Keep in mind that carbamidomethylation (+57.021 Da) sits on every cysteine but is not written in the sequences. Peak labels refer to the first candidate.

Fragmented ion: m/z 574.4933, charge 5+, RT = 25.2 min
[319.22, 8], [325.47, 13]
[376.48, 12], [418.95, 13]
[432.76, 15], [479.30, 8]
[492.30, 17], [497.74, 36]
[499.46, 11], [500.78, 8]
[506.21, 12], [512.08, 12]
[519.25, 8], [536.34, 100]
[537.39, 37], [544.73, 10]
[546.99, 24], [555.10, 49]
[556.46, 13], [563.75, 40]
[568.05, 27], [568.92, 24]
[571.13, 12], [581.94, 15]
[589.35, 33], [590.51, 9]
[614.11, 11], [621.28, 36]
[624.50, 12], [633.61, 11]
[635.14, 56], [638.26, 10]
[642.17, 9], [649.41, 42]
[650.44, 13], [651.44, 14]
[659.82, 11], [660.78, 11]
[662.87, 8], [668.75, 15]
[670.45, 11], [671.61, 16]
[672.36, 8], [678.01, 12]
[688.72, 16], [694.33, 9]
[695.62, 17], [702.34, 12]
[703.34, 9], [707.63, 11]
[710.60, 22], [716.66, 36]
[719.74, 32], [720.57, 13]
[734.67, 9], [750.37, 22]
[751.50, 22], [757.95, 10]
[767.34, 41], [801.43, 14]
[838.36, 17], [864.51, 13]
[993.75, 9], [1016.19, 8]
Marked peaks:
536.34  y5
635.14  b11 2+
555.10  b10 2+
649.41  y6
767.34  b13 2+
537.39  y5 iso1
716.66  b12 2+
719.74  y15 2+
751.50  b7
750.37  y7
492.30  b4
432.76  b8 2+
650.44  y6 iso1
864.51  b8
376.48  b7 2+
633.61  y13 2+
479.30  y4
519.25  y5-NH3
Leading candidate: KLLHMAGIEDCYTAAKGSTATLGNFAK, probability 0.99
Modifications: only the fixed ones
Intensity explained: 44%
Cleavages seen: 12 of 26
Protein's organism: Caenorhabditis elegans

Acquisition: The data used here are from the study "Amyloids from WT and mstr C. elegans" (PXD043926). organism=Caenorhabditis elegans. Sample details: strain: N2; genotype: wild type; material: whole worms; time: young adult; extract: amyloid enrichment (water-recovered, NaCl-precipitated insoluble fraction). Proteolysis was carried out with trypsin. Tandem mass spectra were obtained on Orbitrap Fusion Lumos by means of HCD fragmentation. MS2 resolution: low (0.5 m/z tolerance).